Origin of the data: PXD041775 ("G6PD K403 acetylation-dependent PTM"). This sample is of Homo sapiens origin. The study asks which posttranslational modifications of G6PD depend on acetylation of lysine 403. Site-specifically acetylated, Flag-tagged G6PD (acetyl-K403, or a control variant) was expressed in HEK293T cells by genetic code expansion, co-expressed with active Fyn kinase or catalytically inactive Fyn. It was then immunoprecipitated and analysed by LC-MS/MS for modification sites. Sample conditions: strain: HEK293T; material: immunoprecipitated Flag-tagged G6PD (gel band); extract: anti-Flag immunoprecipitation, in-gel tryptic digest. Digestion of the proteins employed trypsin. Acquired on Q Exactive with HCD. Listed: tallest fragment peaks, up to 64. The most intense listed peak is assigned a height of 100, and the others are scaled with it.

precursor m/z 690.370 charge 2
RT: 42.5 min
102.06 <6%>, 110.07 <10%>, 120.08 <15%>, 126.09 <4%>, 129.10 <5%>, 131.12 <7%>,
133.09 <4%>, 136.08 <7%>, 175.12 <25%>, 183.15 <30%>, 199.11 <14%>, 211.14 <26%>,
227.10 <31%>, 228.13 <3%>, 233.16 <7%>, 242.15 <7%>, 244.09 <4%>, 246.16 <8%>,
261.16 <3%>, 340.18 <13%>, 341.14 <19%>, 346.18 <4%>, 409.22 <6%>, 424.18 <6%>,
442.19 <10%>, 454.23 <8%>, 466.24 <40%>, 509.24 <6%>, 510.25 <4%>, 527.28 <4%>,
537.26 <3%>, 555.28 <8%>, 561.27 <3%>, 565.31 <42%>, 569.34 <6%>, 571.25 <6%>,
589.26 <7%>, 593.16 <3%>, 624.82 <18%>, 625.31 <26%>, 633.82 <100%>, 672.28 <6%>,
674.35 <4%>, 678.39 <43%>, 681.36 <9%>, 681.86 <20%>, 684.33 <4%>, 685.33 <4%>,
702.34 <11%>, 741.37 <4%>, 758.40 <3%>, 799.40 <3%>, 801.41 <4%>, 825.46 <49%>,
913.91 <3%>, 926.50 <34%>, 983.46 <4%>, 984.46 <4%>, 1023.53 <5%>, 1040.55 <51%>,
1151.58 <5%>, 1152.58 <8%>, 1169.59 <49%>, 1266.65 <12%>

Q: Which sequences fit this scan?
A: LPENTFIVGYAR, probability 99%

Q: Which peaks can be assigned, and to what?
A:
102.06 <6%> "E immonium", 110.07 <10%> "?", 120.08 <15%> "F immonium", 126.09 <4%> "?", 129.10 <5%> "?", 131.12 <7%> "?",
133.09 <4%> "?", 136.08 <7%> "Y immonium", 175.12 <25%> "y1", 183.15 <30%> "a2", 199.11 <14%> "int. PE-CO", 211.14 <26%> "b2",
227.10 <31%> "int. PE", 228.13 <3%> "?", 233.16 <7%> "int. FI-CO", 242.15 <7%> "?", 244.09 <4%> "int. EN", 246.16 <8%> "y2",
261.16 <3%> "int. FI", 340.18 <13%> "b3", 341.14 <19%> "int. PEN", 346.18 <4%> "?", 409.22 <6%> "y3", 424.18 <6%> "?",
442.19 <10%> "int. PENT", 454.23 <8%> "b4", 466.24 <40%> "y4", 509.24 <6%> "?", 510.25 <4%> "?", 527.28 <4%> "a5",
537.26 <3%> "b5-H2O", 555.28 <8%> "b5", 561.27 <3%> "?", 565.31 <42%> "y5", 569.34 <6%> "?", 571.25 <6%> "?",
589.26 <7%> "int. PENTF", 593.16 <3%> "?", 624.82 <18%> "y11-H2O^2", 625.31 <26%> "y11-NH3^2", 633.82 <100%> "y11^2", 672.28 <6%> "?",
674.35 <4%> "a6", 678.39 <43%> "y6", 681.36 <9%> "p-H2O^2", 681.86 <20%> "p-NH3^2", 684.33 <4%> "b6-H2O", 685.33 <4%> "?",
702.34 <11%> "b6", 741.37 <4%> "?", 758.40 <3%> "?", 799.40 <3%> "?", 801.41 <4%> "?", 825.46 <49%> "y7",
913.91 <3%> "?", 926.50 <34%> "y8", 983.46 <4%> "?", 984.46 <4%> "?", 1023.53 <5%> "y9-NH3", 1040.55 <51%> "y9",
1151.58 <5%> "y10-H2O", 1152.58 <8%> "?", 1169.59 <49%> "y10", 1266.65 <12%> "y11"

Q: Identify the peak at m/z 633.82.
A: m/z 633.82 represents y11^2, namely the last 11 residues (PENTFIVGYAR), charge 2+.